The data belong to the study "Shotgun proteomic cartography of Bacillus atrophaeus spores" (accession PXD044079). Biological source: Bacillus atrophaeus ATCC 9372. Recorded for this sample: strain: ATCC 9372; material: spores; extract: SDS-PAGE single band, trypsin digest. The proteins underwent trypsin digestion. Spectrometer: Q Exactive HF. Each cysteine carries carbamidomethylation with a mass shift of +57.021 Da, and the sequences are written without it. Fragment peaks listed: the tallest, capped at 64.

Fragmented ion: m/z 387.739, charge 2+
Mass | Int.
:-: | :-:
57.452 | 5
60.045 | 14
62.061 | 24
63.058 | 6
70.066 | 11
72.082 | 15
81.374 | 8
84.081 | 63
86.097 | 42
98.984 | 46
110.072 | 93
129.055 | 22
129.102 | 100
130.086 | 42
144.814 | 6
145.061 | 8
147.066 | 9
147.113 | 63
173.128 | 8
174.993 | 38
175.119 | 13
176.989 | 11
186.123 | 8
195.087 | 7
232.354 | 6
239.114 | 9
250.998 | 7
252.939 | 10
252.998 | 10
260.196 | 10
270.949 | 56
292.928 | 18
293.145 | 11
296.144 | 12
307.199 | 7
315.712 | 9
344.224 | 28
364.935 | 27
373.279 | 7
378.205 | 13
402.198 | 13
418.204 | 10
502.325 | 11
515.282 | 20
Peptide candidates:
1. SGKELLK, near certain, 99%
Modified residues: none | Formula: C34H63N9O11 | Backbone bonds with an ion: 6 of 6 | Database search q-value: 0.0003 | Source protein: Processing protease (BATR1942_06235, A0ABM5LWW2) | Residues: 272-278 | Observed mass: 773.463 Da
Peak identities: 60.05 [a1]; 84.08 [imm K-17]; 86.10 [imm L/I]; 129.10 [y1-18]; 130.09 [y1-17]; 145.06 [b2]; 147.11 [y1]; 260.20 [y2]; 307.20 [y5-17^2+]; 315.71 [y5^2+]; 344.22 [y6^2+]; 373.28 [y3]; 402.20 [b4]; 502.33 [y4]; 515.28 [b5]